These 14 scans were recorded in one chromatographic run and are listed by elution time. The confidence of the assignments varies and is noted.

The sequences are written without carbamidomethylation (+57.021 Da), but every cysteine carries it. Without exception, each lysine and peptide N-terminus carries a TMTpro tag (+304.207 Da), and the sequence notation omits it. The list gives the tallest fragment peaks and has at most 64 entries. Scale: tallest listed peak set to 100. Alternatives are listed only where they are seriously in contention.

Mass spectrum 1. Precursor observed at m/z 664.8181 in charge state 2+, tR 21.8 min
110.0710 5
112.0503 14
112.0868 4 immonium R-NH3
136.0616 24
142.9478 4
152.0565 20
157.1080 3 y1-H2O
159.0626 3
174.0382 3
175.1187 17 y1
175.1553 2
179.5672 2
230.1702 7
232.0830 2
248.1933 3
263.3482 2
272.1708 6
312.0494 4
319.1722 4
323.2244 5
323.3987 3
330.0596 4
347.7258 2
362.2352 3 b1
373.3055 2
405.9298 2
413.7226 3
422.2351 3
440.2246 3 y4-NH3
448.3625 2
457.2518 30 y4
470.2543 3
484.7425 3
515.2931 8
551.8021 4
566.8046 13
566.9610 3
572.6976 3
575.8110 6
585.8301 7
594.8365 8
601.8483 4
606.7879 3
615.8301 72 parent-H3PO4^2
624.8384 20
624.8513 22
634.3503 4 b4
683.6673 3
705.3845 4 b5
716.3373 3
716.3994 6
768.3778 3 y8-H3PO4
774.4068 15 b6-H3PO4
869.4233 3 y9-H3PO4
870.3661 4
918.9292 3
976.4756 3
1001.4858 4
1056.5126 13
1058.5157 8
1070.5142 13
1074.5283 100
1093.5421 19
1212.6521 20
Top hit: GTGNAS(ph)PNAR (90%)
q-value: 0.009
Precursor neutral mass: 1327.622 Da
Order not fixed by the main ion series: T2-N4, P7-A9

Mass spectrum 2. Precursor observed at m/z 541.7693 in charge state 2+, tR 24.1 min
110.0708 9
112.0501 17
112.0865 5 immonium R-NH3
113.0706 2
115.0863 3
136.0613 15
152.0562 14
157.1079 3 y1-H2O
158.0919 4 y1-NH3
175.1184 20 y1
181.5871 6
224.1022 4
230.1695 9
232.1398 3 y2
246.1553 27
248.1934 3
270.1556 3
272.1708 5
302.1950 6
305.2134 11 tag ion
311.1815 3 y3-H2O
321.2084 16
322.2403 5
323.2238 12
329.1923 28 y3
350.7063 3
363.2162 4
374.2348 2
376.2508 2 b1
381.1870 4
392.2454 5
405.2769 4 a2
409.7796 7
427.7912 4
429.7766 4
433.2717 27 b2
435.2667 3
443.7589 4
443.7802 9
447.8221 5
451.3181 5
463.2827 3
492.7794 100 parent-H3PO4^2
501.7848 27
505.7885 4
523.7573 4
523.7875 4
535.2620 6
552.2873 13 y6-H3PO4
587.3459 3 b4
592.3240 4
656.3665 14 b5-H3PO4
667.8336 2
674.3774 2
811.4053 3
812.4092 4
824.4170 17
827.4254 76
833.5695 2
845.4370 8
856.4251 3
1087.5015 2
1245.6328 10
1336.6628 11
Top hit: AGPGS(ph)PGR (90%)
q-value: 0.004
Precursor neutral mass: 1081.524 Da
Order not fixed by the main ion series: P3-G4

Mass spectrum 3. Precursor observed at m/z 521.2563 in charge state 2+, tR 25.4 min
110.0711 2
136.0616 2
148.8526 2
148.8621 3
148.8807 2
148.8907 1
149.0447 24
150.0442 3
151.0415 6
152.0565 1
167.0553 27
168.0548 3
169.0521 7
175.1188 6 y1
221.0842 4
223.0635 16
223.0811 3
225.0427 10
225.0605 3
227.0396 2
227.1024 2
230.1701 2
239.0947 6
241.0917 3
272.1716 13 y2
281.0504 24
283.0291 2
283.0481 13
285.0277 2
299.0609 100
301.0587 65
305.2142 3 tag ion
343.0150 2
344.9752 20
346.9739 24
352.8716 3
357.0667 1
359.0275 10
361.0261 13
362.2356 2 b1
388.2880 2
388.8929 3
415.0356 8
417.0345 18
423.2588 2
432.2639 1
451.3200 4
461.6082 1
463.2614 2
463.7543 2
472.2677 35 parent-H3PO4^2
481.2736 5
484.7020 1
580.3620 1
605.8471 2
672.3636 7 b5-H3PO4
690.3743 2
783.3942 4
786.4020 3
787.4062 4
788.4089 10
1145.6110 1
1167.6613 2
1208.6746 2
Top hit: GPSGS(ph)PR (25%)
Precursor neutral mass: 1040.498 Da

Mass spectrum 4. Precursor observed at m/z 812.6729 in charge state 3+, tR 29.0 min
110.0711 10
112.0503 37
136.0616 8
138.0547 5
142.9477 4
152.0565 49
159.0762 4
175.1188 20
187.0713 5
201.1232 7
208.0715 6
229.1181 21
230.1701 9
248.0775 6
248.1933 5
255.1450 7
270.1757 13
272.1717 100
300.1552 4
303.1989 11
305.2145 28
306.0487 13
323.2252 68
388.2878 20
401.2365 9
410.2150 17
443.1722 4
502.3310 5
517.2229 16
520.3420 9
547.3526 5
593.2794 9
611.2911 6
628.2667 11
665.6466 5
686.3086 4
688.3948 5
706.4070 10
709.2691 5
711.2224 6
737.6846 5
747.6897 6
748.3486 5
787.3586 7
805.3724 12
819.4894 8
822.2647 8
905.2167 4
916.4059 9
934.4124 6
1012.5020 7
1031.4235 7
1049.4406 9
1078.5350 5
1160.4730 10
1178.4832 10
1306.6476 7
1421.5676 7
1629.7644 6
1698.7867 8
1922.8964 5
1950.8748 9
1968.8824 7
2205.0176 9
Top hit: not identified
Precursor neutral mass: 2434.997 Da

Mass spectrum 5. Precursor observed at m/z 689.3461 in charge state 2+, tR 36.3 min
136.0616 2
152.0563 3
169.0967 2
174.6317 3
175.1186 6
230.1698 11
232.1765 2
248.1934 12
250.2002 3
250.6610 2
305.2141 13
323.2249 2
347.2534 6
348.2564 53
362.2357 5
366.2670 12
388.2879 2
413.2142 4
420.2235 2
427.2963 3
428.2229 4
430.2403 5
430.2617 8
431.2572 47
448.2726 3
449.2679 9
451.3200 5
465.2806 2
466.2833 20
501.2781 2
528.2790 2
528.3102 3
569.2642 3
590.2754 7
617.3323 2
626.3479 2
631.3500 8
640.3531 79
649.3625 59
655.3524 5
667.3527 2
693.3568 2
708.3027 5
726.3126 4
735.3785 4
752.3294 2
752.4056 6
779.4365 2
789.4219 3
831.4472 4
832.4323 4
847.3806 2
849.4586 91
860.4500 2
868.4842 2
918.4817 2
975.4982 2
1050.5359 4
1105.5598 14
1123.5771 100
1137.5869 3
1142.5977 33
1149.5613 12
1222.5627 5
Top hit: not identified
Precursor neutral mass: 1376.678 Da

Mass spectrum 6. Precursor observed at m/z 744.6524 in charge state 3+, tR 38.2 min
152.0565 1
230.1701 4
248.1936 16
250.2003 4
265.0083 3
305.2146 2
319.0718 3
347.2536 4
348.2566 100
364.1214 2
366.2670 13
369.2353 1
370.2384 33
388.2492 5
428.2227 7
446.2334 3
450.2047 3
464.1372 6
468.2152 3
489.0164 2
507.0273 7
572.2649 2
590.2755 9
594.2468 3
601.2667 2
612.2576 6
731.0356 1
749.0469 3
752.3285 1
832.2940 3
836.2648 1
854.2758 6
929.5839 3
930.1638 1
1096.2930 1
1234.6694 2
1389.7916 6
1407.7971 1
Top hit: no peptide assigned
Precursor neutral mass: 2230.935 Da

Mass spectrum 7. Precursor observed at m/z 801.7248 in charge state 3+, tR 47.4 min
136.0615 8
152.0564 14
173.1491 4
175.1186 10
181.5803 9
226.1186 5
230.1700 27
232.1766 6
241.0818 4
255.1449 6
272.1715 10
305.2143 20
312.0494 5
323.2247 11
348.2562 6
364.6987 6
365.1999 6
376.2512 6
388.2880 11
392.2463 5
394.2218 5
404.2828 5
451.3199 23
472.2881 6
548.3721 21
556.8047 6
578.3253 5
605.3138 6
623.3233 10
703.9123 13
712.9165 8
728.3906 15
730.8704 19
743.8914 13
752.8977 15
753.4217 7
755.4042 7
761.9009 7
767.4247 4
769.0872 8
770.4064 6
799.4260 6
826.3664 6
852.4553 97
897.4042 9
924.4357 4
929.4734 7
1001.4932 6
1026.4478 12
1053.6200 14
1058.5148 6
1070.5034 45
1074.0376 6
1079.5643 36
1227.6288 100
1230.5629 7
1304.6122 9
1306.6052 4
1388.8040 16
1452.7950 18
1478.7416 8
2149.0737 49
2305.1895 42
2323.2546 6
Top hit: no confident match
Precursor neutral mass: 2402.153 Da

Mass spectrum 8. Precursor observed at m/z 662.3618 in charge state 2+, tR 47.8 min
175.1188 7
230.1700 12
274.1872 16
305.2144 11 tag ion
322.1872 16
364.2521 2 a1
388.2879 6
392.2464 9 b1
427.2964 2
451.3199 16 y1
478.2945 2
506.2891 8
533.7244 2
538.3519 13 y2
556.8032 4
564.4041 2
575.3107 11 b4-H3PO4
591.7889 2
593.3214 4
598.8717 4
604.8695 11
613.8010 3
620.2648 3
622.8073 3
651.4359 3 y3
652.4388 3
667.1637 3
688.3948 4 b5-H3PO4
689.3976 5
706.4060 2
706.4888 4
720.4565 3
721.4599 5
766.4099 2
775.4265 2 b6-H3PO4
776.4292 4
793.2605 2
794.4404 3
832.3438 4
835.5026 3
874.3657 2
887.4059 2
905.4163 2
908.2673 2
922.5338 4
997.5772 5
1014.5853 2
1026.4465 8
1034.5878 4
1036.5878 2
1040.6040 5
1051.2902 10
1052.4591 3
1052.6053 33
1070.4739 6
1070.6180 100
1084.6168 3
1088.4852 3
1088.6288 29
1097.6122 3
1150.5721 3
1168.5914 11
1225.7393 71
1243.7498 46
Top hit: SS(ph)GGLSK (50%)
Precursor neutral mass: 1322.709 Da

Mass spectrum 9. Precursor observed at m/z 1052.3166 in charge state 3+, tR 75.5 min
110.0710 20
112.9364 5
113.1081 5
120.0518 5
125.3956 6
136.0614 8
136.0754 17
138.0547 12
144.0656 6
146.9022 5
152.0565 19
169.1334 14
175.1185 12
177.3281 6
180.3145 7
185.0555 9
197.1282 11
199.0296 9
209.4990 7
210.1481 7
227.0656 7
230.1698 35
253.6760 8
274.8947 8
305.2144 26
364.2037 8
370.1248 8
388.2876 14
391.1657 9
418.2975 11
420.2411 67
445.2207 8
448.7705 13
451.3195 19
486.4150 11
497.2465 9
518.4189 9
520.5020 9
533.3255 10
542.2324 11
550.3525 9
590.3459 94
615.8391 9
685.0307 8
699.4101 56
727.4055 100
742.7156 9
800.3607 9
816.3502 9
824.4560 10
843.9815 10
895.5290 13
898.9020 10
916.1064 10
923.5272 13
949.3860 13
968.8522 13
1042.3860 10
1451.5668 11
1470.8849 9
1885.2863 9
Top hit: unidentified
Precursor neutral mass: 3153.928 Da

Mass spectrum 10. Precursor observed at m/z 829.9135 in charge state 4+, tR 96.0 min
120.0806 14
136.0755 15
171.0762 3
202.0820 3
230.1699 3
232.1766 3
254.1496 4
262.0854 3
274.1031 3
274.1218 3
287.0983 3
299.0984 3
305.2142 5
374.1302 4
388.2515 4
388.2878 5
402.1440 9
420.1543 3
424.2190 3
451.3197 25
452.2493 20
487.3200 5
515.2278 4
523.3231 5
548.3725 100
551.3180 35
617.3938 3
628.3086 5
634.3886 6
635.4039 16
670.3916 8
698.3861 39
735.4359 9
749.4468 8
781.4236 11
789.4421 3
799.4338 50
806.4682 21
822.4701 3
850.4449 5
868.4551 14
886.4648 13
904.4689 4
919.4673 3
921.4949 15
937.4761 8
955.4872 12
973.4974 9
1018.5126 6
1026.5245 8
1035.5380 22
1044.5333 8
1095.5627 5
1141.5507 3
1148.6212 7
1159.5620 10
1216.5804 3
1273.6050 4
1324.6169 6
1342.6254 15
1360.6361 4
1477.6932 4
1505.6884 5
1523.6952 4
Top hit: no reliable match
Precursor neutral mass: 3315.625 Da

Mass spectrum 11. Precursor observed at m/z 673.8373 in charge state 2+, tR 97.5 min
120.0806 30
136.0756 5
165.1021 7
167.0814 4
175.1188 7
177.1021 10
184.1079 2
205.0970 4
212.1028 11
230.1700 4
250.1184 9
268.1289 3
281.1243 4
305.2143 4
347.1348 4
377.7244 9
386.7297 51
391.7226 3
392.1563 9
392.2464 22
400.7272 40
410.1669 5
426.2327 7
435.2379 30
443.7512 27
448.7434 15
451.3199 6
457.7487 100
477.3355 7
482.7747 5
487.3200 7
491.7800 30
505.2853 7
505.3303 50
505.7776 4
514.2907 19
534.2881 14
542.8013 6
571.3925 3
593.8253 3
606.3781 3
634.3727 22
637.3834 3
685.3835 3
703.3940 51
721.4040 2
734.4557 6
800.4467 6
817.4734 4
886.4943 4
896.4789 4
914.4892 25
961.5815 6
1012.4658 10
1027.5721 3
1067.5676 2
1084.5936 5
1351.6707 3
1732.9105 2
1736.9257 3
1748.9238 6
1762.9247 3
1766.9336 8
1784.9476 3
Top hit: none found
Precursor neutral mass: 1345.660 Da

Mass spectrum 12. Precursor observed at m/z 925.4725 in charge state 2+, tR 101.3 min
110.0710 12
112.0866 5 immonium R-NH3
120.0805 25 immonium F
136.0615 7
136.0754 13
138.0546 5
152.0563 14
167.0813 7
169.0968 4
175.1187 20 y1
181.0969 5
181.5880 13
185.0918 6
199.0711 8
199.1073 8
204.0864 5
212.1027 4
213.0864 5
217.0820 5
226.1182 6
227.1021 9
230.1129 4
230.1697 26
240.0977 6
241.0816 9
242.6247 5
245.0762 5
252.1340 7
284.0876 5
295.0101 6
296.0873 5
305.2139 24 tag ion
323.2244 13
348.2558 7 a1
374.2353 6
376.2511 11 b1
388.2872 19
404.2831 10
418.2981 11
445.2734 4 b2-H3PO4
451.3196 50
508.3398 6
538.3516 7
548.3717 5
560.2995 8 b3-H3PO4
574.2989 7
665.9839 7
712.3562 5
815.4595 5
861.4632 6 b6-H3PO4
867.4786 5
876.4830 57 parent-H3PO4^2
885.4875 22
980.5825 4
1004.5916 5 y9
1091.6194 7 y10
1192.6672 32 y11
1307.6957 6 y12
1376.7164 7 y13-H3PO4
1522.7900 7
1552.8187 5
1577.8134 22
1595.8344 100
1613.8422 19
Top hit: AS(ph)DTSLTQGIVAFR (95%)
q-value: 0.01
Precursor neutral mass: 1848.930 Da
Order not fixed by the main ion series: L6-F13

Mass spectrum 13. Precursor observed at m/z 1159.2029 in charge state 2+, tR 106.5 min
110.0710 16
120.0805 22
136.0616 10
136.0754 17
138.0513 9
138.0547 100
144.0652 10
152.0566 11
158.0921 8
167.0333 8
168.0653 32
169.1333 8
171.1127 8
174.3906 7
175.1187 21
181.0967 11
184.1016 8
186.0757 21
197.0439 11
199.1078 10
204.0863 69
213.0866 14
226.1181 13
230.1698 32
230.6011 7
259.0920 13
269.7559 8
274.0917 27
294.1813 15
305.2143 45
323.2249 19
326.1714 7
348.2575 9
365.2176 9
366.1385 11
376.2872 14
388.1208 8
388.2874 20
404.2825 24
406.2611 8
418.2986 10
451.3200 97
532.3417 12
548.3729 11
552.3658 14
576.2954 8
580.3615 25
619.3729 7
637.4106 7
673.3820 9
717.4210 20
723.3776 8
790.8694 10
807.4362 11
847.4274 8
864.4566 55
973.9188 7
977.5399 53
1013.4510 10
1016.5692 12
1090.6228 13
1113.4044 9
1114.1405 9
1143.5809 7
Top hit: not identified
Precursor neutral mass: 2316.391 Da

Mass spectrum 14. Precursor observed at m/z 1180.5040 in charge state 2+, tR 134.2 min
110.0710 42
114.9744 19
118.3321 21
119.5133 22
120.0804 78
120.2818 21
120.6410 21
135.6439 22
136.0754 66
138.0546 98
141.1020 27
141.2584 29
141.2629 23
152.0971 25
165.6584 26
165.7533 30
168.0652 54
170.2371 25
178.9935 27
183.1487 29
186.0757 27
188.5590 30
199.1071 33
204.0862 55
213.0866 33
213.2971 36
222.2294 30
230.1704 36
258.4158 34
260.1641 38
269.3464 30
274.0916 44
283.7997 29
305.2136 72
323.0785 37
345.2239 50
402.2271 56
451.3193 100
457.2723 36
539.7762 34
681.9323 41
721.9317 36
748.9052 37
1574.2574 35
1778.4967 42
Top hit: none found
Precursor neutral mass: 2358.993 Da

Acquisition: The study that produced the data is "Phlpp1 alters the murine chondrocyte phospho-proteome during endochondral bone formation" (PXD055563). Source organism: Mus musculus. Sample conditions: material: chondrocytes; extract: phosphopeptide enriched (Fe-NTA); fraction: 10. The protease used was trypsin. The instrument in this experiment was Orbitrap Fusion Lumos.